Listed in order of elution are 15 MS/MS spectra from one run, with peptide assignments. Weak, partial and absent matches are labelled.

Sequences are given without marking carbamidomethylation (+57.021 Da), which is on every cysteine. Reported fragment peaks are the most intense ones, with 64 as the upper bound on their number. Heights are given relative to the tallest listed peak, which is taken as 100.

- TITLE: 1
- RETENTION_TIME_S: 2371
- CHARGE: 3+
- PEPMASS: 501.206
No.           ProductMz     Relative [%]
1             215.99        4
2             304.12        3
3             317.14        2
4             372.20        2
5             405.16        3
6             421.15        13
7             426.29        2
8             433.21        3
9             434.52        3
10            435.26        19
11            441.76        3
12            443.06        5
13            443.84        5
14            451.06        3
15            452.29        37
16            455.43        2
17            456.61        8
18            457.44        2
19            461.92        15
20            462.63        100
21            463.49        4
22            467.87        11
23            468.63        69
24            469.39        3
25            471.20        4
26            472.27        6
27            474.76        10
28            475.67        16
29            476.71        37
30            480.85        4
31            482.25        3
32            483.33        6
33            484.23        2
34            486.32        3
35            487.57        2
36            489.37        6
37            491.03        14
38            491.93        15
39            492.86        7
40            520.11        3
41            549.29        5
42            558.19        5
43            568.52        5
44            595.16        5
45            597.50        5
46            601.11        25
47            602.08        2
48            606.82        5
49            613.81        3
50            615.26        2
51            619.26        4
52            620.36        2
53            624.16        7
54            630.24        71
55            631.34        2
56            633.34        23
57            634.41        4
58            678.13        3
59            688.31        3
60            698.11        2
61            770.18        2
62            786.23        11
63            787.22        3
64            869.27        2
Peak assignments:
* 405.16 = y3+
* 633.34 = y5+
* 467.87 = y8++
* 770.18 = b7+
* 869.27 = b8+
* 435.26 = b8++
* 468.63 = prec-H3PO4+++
* 634.41 = y5+ isotope
Putative IDs: {"QS[Phospho]NASSDVEVEEK": 0.50, "QSNAS[Phospho]SDVEVEEK": 0.25, "QSNASS[Phospho]DVEVEEK": 0.15}
The site of the modification is ambiguous.

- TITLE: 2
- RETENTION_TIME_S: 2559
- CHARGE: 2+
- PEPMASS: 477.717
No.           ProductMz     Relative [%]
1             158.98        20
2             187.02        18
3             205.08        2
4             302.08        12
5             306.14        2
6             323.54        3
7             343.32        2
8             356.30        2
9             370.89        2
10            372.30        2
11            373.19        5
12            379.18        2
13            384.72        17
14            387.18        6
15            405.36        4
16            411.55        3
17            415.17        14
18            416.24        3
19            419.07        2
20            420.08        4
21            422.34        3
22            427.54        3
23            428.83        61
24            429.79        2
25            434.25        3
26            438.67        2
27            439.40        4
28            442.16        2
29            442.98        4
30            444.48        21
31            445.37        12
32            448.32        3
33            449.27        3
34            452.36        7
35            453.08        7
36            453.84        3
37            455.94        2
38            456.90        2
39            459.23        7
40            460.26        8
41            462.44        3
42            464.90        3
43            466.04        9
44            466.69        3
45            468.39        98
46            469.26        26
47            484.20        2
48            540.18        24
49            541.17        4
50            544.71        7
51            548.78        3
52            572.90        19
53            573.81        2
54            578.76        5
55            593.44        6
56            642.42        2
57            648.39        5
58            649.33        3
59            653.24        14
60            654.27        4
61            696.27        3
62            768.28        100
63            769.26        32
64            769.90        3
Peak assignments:
* 373.19 = y3+
* 540.18 = y4+
* 653.24 = y5+
* 768.28 = y6+
* 384.72 = y6++
* 187.02 = b2+
* 302.08 = b3+
* 415.17 = b4+
* 442.16 = y4-H3PO4+
* 484.20 = b5-H3PO4+
* 158.98 = a2+
* 387.18 = a4+
* 428.83 = prec-H3PO4++
* 468.39 = prec-H2O++
* 416.24 = b4+ isotope
* 541.17 = y4+ isotope
* 654.27 = y5+ isotope
* 769.26 = y6+ isotope
Putative IDs: {"SVDIS[Phospho]PTR": 0.90, "SVDISPT[Phospho]R": 0.05}
The site of the modification is ambiguous.
Formula: C36H64N11O17P
Monoisotopic mass: 953.4219 Da
Cleavages seen: 4 of 7
Order taken from the database: S1-V2, P6-R8

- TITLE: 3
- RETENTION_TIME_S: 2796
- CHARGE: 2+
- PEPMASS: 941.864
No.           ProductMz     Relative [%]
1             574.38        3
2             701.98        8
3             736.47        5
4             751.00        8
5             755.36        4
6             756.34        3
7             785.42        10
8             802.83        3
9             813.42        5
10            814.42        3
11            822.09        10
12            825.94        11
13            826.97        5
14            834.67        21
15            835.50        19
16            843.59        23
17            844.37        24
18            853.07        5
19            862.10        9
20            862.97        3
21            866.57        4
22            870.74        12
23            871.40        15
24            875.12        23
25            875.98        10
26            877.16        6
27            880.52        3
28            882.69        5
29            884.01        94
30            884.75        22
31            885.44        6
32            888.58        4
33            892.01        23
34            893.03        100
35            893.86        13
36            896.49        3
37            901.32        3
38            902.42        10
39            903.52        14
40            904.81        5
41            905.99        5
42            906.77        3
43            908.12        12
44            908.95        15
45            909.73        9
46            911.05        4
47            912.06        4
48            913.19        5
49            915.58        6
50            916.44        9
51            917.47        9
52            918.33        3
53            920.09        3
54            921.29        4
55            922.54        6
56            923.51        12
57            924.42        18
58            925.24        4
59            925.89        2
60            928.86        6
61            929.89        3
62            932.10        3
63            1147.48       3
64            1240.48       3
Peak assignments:
* 903.52 = y8+
* 1147.48 = y10+
* 834.67 = y14++
* 884.75 = y15++
* 785.42 = y14-H3PO4++
* 893.03 = prec-H3PO4++
Putative IDs: {"NTS[Phospho]AS[Phospho]DEDERLSVGSR": 0.85}
Formula: C66H113N23O37P2
Monoisotopic mass: 1881.7143 Da
Cleavages seen: 4 of 15
Order taken from the database: S3-D6, E7-D8, E9-R16

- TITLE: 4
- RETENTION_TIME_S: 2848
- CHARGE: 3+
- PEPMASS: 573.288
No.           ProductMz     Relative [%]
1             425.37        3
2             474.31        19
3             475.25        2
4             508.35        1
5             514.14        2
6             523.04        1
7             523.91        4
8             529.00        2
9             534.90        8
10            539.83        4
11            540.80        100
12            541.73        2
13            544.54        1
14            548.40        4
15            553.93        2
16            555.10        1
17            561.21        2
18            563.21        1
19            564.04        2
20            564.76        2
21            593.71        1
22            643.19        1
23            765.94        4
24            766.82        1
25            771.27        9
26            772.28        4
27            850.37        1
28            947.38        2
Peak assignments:
* 514.14 = b4+
* 771.27 = b6+
* 474.31 = y8++ or b8-H2O++
* 540.80 = prec-H3PO4+++
Putative IDs: {"RLEDEQPPTLS[Phospho]PKK": 0.70, "RLEDEQPPT[Phospho]LSPKK": 0.20}
The site of the modification is ambiguous.

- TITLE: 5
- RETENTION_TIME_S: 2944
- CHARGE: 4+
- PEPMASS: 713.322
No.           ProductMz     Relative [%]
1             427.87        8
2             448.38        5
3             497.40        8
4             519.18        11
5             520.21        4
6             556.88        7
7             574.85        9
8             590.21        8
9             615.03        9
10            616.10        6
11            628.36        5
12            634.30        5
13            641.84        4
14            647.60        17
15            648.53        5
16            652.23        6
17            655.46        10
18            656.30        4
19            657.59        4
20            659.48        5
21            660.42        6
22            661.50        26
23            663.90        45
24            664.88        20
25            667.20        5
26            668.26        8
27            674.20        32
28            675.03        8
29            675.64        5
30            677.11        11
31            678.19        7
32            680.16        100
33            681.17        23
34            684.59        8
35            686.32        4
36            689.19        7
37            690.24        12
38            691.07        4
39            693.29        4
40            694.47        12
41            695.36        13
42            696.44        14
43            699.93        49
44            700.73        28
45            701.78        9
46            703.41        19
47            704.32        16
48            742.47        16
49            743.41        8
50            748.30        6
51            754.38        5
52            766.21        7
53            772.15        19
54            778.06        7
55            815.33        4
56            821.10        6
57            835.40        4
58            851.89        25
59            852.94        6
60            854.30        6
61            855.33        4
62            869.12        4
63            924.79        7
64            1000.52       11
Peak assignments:
* 519.18 = y4+
* 590.21 = y5+
* 677.11 = y6+
* 574.85 = y11++
* 680.16 = y13++
* 1000.52 = b17++
* 696.44 = b18+++
* 663.90 = b18-H3PO4+++
* 851.89 = b14++ or b15-H3PO4++
Putative IDs: {"LREQGTES[Phospho]RSST[Phospho]PLPTVSSSAENTR": 0.15, "LREQGTES[Phospho]RS[Phospho]STPLPTVSSSAENTR": 0.15, "LREQGTES[Phospho]RSS[Phospho]TPLPTVSSSAENTR": 0.10, "LREQGT[Phospho]ESRSST[Phospho]PLPTVSSSAENTR": 0.05}
The site of the modification is ambiguous.

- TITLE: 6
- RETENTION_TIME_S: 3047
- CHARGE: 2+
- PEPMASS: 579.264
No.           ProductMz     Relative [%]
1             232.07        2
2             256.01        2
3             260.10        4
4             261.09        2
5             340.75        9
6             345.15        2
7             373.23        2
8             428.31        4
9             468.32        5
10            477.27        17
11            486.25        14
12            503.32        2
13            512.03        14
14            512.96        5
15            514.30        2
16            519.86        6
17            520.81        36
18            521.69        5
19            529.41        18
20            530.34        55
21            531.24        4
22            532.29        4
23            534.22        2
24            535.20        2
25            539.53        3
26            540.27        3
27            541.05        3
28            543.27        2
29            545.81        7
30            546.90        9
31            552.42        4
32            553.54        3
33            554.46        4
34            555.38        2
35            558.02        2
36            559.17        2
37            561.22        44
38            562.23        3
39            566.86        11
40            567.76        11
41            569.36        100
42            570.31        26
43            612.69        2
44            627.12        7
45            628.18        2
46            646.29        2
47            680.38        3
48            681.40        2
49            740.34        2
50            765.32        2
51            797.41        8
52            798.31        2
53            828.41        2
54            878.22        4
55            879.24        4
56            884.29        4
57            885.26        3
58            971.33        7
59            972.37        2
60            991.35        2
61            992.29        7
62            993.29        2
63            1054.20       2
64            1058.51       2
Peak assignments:
* 232.07 = y2+
* 345.15 = y3+
* 512.03 = y4+
* 627.12 = y5+
* 740.34 = y6+
* 797.41 = y7+
* 884.29 = y8+
* 971.33 = y9+
* 486.25 = y9++
* 646.29 = b7+
* 477.27 = y9-H2O++
* 520.81 = y10-H2O++
* 256.01 = b3-H2O+
* 828.41 = b9-H3PO4+
* 529.41 = y5-H3PO4+ or y10++
* 530.34 = prec-H3PO4++
* 512.96 = y4+ isotope
* 798.31 = y7+ isotope
* 972.37 = y9+ isotope
Putative IDs: {"VSSSGLDS[Phospho]LGR": 0.99}
Formula: C43H77N14O21P
Monoisotopic mass: 1156.5125 Da
Cleavages seen: 8 of 10
Order taken from the database: V1-S2, G10-R11

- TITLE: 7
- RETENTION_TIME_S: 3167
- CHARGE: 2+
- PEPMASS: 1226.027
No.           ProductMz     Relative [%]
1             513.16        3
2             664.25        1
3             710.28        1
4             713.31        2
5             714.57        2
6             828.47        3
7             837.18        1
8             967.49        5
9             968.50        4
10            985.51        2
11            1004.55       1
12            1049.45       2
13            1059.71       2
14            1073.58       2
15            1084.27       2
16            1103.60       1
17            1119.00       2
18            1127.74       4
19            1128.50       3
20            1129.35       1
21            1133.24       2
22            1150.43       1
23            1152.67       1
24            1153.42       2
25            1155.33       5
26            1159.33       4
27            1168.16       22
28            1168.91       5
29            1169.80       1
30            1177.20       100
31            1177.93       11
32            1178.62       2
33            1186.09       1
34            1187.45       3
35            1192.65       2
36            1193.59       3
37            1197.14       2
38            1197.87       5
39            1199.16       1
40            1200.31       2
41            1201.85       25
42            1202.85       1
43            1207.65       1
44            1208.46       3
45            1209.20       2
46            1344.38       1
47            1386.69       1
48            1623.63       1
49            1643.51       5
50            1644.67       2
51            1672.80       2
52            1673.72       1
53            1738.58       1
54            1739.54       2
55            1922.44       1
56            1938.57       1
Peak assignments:
* 513.16 = y4+
* 713.31 = y6+
* 828.47 = y7+
* 1643.51 = y15+
* 1084.27 = y20-H3PO4++
* 710.28 = b7-H3PO4+
* 967.49 = b9-H3PO4+
* 1177.20 = prec-H3PO4++
* 1644.67 = y15+ isotope
Putative IDs: {"SVS[Phospho]ESHTPCPSESTGDTVPLQR": 0.45, "S[Phospho]VSESHTPCPSESTGDTVPLQR": 0.15, "SVSESHT[Phospho]PCPSESTGDTVPLQR": 0.15, "SVSES[Phospho]HTPCPSESTGDTVPLQR": 0.10}
The site of the modification is ambiguous.

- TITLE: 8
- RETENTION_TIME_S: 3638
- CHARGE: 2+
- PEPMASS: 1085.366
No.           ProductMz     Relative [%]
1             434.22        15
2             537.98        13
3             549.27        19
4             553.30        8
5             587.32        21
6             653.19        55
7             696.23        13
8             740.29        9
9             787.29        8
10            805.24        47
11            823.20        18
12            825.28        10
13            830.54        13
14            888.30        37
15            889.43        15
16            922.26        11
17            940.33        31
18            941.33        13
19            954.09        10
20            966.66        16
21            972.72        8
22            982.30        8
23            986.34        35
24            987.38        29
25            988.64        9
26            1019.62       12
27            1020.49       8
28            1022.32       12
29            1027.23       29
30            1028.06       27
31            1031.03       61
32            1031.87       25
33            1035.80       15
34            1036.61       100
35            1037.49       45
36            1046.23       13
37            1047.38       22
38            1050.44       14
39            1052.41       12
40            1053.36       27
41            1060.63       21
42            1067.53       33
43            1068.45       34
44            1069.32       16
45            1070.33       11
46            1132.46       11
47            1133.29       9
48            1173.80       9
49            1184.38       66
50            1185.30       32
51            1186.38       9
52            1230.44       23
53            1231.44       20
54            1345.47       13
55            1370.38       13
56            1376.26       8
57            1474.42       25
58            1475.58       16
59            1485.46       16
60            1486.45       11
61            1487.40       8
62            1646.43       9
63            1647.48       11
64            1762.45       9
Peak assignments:
* 696.23 = y6+
* 825.28 = y7+
* 940.33 = y8+
* 1069.32 = y9+
* 1184.38 = y10+
* 1370.38 = y12+
* 1485.46 = y13+
* 986.34 = b9+
* 1230.44 = b11+
* 1345.47 = b12+
* 1474.42 = b13+
* 1646.43 = b15+
* 922.26 = y8-H2O+
* 587.32 = b6-H3PO4+
* 888.30 = b9-H3PO4+
* 1132.46 = b11-H3PO4+
* 1036.61 = prec-H3PO4++
* 889.43 = b9-H3PO4+ isotope
* 941.33 = y8+ isotope
* 1070.33 = y9+ isotope
* 1133.29 = b11-H3PO4+ isotope
* 1185.30 = y10+ isotope
* 1231.44 = b11+ isotope
* 1475.58 = b13+ isotope
* 1486.45 = y13+ isotope
* 1647.48 = b15+ isotope
Putative IDs: {"YAALS[Phospho]VDGEDEDEGDDCTE": 0.90}
Formula: C82H121N20O45PS
Monoisotopic mass: 2168.7253 Da
Cleavages seen: 8 of 18
Order taken from the database: Y1-V6, G8-E9, G14-D15, D16-E19

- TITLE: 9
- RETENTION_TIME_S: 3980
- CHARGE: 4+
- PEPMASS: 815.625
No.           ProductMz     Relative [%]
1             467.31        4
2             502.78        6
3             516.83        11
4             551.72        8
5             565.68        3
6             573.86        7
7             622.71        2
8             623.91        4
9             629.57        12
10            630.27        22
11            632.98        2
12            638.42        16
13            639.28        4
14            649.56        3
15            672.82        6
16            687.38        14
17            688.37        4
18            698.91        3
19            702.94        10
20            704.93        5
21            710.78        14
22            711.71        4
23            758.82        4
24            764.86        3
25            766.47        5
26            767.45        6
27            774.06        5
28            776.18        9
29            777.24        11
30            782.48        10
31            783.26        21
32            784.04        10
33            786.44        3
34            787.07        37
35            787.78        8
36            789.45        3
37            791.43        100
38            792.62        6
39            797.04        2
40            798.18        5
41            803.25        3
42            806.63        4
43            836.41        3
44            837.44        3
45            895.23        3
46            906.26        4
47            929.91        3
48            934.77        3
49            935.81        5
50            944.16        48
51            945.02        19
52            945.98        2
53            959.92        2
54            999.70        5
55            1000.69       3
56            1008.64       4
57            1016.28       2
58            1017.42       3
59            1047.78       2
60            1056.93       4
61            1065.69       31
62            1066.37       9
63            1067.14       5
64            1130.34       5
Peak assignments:
* 944.16 = y16++
* 1008.64 = y17++
* 1065.69 = y18++
* 710.78 = y18+++
* 776.18 = y20+++
* 767.45 = b7+
* 1130.34 = b10+
* 1066.37 = y19-H3PO4++
* 836.41 = b8-H3PO4+
* 467.31 = b9-H3PO4++
* 573.86 = b11-H3PO4++
* 638.42 = b12-H3PO4++
* 791.43 = prec-H3PO4++++
Putative IDs: {"ITNHEDGS[Phospho]PVNEPNETT[Phospho]PLTEPEKLPLK": 0.50, "ITNHEDGS[Phospho]PVNEPNETTPLT[Phospho]EPEKLPLK": 0.25, "ITNHEDGS[Phospho]PVNEPNET[Phospho]TPLTEPEKLPLK": 0.15}
The site of the modification is ambiguous.

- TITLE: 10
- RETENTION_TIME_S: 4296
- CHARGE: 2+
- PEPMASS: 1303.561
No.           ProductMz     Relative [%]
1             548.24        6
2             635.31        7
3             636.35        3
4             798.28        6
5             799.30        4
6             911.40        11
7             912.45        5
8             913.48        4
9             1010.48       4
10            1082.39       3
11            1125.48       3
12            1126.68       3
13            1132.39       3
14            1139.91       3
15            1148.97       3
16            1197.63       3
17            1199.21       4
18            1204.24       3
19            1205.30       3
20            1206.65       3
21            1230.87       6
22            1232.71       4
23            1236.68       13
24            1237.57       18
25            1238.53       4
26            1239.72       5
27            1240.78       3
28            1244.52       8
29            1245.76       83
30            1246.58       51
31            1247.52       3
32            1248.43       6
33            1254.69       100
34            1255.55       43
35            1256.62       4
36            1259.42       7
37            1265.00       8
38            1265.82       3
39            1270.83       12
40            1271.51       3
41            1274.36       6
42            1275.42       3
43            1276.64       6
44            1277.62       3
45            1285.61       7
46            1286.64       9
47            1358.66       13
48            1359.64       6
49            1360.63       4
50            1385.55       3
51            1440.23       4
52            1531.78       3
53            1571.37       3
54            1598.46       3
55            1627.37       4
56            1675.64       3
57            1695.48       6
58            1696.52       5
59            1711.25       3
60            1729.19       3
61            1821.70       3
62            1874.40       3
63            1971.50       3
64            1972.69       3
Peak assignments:
* 548.24 = y4+
* 635.31 = y5+
* 798.28 = y6+
* 911.40 = y7+
* 1010.48 = y8+
* 1244.52 = y10+
* 1358.66 = y11+
* 1248.43 = b12+
* 1695.48 = b16+
* 1237.57 = y22-H2O++
* 1254.69 = prec-H3PO4++
* 636.35 = y5+ isotope
* 912.45 = y7+ isotope
* 1359.64 = y11+ isotope
* 1696.52 = b16+ isotope
Putative IDs: {"NVTESSS[Phospho]FSGGDNPHVLYSPEFR": 0.30, "NVTES[Phospho]SSFSGGDNPHVLYSPEFR": 0.25, "NVTESS[Phospho]SFSGGDNPHVLYSPEFR": 0.20, "NVTESSSFS[Phospho]GGDNPHVLYSPEFR": 0.10}
The site of the modification is ambiguous.

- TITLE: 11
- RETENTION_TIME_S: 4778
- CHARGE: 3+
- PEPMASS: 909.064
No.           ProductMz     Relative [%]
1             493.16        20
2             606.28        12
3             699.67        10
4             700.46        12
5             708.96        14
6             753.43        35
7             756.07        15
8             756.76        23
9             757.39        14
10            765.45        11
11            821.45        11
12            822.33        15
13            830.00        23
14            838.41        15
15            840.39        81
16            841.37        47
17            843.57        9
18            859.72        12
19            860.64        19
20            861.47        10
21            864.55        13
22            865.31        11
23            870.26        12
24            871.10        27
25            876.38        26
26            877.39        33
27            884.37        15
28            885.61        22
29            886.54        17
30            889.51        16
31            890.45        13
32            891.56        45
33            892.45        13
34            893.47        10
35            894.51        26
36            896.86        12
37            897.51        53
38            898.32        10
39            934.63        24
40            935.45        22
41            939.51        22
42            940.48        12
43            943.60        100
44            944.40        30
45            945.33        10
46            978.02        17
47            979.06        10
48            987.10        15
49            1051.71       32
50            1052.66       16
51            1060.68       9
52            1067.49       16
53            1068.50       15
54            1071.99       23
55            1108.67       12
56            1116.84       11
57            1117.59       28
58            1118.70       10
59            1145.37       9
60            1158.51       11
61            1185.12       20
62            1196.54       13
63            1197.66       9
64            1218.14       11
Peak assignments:
* 493.16 = y5+
* 606.28 = y6+
* 753.43 = y7+
* 840.39 = y8+
* 939.51 = y9+
* 1067.49 = y10+
* 1196.54 = y11+
* 885.61 = y16++
* 708.96 = b13++
* 765.45 = b14++
* 830.00 = b15++
* 943.60 = b17++
* 987.10 = b18++
* 1060.68 = b19++
* 1218.14 = b22++
* 1051.71 = b19-H2O++
* 841.37 = y8+ isotope
* 940.48 = y9+ isotope
* 1197.66 = y11+ isotope
Putative IDs: {"QPPS[Phospho]PQGSPEDDTLEQVSFLDSSGK": 0.50, "QPPSPQGS[Phospho]PEDDTLEQVSFLDSSGK": 0.40}
The site of the modification is ambiguous.

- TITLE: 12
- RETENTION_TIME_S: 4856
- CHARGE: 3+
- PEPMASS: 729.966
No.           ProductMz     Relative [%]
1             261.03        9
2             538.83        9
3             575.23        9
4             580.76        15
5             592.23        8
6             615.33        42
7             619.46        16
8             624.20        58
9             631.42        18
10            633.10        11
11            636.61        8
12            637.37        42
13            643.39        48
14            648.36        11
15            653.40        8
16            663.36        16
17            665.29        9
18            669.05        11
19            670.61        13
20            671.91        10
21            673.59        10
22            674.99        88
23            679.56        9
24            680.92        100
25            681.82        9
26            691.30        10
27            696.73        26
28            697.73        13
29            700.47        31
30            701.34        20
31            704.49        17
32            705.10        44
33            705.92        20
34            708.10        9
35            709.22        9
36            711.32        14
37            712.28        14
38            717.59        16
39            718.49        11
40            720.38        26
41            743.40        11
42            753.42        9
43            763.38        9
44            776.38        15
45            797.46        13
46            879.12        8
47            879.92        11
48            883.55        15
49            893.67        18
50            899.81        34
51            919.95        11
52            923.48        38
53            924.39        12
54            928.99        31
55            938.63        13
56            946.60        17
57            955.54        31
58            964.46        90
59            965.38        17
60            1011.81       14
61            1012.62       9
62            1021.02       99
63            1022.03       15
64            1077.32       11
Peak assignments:
* 261.03 = y2+
* 923.48 = y9+
* 615.33 = b7+
* 928.99 = b19++
* 964.46 = b20++
* 1021.02 = b21++
* 624.20 = b13-H2O++
* 955.54 = b20-H2O++
* 633.10 = b13++ or b14-H3PO4++
* 924.39 = y9+ isotope
Putative IDs: {"EAAGGNDS[Phospho]SGATS[Phospho]PINPAVALE": 0.20, "EAAGGNDSS[Phospho]GATS[Phospho]PINPAVALE": 0.15, "EAAGGNDS[Phospho]S[Phospho]GATSPINPAVALE": 0.10, "EAAGGNDSSGAT[Phospho]S[Phospho]PINPAVALE": 0.05}
The site of the modification is ambiguous.

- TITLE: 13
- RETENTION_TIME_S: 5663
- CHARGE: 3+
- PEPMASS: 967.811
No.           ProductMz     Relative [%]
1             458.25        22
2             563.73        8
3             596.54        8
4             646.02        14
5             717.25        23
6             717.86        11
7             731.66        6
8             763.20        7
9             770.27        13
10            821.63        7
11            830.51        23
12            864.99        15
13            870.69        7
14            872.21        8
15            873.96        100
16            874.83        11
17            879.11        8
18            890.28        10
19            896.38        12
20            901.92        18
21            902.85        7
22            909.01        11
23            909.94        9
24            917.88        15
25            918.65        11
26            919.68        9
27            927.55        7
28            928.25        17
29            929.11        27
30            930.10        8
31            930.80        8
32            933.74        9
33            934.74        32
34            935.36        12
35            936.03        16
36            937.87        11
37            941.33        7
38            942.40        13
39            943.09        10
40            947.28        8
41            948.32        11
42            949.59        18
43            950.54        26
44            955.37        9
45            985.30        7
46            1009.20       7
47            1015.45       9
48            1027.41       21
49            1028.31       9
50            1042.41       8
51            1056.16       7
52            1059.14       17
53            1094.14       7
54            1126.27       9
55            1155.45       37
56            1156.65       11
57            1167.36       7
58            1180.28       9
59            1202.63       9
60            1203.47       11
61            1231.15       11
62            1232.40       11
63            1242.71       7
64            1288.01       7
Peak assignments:
* 1027.41 = y9+
* 563.73 = y10++
* 717.25 = y13++
* 830.51 = y15++
* 873.96 = y16++
* 930.80 = y17++
* 1015.45 = y19++
* 1059.14 = y20++
* 1042.41 = b10+
* 1155.45 = b11+
* 937.87 = b18++
* 934.74 = prec-H3PO4+++
* 1028.31 = y9+ isotope
* 1156.65 = b11+ isotope
Putative IDs: {"ETEALLQSIGISPEPPLVPTPM[Oxidation]S[Phospho]PSSK": 0.40, "ETEALLQSIGISPEPPLVPTPM[Oxidation]SPSS[Phospho]K": 0.20, "ETEALLQSIGISPEPPLVPTPM[Oxidation]SPS[Phospho]SK": 0.20, "ETEALLQSIGISPEPPLVPT[Phospho]PM[Oxidation]SPSSK": 0.10}
The site of the modification is ambiguous.

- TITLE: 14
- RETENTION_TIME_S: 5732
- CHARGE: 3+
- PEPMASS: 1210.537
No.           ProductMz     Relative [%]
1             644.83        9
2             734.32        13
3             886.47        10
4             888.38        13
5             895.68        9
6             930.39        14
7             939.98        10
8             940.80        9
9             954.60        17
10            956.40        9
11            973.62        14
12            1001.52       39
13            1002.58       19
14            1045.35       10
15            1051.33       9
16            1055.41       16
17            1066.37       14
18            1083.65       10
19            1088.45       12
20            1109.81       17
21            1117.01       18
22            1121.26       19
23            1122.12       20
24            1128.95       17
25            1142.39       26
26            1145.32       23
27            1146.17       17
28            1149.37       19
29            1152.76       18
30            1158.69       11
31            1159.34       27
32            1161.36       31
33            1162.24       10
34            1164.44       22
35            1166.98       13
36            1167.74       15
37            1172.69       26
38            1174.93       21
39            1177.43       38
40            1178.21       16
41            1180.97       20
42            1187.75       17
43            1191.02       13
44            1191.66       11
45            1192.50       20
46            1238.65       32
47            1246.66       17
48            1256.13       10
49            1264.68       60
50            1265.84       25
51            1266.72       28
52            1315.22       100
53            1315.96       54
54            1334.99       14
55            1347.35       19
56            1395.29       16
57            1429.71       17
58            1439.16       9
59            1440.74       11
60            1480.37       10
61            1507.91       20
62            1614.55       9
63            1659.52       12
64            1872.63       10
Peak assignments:
* 1159.34 = y20++
* 1264.68 = y22++
* 1315.22 = y23++
* 1001.52 = b9+
* 1440.74 = b13+
* 1166.98 = y21-H3PO4++
* 1122.12 = b20-H2O++
* 888.38 = y8+ or b8+
* 973.62 = y17++ or a9+
* 1177.43 = prec-H3PO4+++
* 1002.58 = b9+ isotope
Putative IDs: {"VNPYSVIDITPLQEDQPSS[Phospho]PDANT[Phospho]EEEGVGLR": 0.60, "VNPYSVIDITPLQEDQPS[Phospho]S[Phospho]PDANTEEEGVGLR": 0.15, "VNPYSVIDITPLQEDQPS[Phospho]SPDANT[Phospho]EEEGVGLR": 0.10}
The site of the modification is ambiguous.

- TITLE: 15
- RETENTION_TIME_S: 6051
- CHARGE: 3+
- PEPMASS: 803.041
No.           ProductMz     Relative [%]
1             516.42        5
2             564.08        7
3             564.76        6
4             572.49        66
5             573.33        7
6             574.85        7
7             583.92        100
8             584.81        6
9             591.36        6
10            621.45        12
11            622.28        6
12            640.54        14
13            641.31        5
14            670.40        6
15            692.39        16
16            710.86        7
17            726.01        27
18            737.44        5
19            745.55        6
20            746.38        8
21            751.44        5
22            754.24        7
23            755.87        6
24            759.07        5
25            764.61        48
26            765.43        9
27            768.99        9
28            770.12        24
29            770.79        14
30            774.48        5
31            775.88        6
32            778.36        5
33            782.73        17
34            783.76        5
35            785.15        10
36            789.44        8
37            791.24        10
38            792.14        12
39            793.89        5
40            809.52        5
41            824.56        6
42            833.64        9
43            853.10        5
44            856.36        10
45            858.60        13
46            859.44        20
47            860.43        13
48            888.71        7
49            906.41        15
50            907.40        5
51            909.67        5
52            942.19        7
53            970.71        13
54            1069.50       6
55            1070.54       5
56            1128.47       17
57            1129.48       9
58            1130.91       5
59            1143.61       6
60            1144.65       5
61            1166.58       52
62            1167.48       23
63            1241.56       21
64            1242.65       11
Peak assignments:
* 591.36 = y5+
* 692.39 = y6+
* 906.41 = y8+
* 1069.50 = y9+
* 1166.58 = y10+
* 583.92 = y10++
* 640.54 = y11++
* 726.01 = y13++
* 782.73 = y14++
* 856.36 = y15++
* 942.19 = y17++
* 1128.47 = b10+
* 564.76 = b10++
* 1241.56 = b11+
* 621.45 = b11++
* 751.44 = b13++
* 858.60 = b15++
* 746.38 = b7-H3PO4+
* 859.44 = b8-H3PO4+
* 1143.61 = b11-H3PO4+
* 572.49 = b11-H3PO4++
* 770.79 = prec-H3PO4+++
* 860.43 = b8-H3PO4+ isotope
* 907.40 = y8+ isotope
* 1129.48 = b10+ isotope
* 1144.65 = b11-H3PO4+ isotope
* 1167.48 = y10+ isotope
* 1242.65 = b11+ isotope
Putative IDs: {"S[Phospho]PPYTAFLGNLPYDVTEDSIK": 0.90, "SPPYT[Phospho]AFLGNLPYDVTEDSIK": 0.05}
The site of the modification is ambiguous.
Formula: C107H160N23O38P
Monoisotopic mass: 2406.1032 Da
Cleavages seen: 10 of 20
Order taken from the database: S1-Y4, T5-A6, G9-N10, D14-V15, E17-K21

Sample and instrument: The sample originates from Mus musculus. Sample details: material: hippocampus; time: 9 months of age; extract: TiO2-enriched phosphopeptides. Digestion enzyme: trypsin. Tandem mass spectra were obtained on LTQ Orbitrap Elite by means of CID fragmentation. Fragments were measured at unit resolution, so match them within 0.5 m/z.